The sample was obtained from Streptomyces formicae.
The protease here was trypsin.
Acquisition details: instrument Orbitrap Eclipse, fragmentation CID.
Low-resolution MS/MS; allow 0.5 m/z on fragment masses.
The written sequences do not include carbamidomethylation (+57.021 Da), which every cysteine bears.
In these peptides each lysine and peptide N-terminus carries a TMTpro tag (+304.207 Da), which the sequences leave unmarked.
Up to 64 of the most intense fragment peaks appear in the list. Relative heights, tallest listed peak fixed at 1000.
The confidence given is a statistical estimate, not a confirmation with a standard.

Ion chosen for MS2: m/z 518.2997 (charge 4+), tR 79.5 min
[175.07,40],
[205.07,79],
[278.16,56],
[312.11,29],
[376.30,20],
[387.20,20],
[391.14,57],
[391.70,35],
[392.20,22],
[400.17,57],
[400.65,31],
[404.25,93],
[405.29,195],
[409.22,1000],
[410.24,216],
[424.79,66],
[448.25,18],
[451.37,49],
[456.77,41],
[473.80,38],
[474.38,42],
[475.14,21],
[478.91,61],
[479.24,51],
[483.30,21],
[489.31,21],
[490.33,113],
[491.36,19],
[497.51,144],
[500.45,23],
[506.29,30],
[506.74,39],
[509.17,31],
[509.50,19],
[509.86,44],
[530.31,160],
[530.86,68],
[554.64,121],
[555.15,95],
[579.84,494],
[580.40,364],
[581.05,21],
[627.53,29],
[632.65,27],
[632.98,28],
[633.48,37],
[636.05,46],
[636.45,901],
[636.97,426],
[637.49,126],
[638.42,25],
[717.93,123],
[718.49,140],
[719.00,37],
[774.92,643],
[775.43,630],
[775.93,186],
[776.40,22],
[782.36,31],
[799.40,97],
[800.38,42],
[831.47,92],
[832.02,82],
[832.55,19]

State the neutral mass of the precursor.
2069.170 Da, calculated as (m/z − 1.00728) × 4.

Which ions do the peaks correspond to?
y1 +R 175.07
y2 +H 312.11
y3 +P 409.22
y6 +YNI 799.40
y7 2+ +L 456.77
y8 2+ +V 506.29
b1 +A 376.30
b7 2+ 530.31
b8 2+ +V 579.84
b10 2+ +LY 717.93
b11 2+ +N 774.92
b12 2+ +I 831.47
y5 or b9 2+ 636.45
y3 isotope 410.24
y6 isotope 800.38

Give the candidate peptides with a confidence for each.
#1 ADRDALLVLYNIPHR (almost certain, 99%)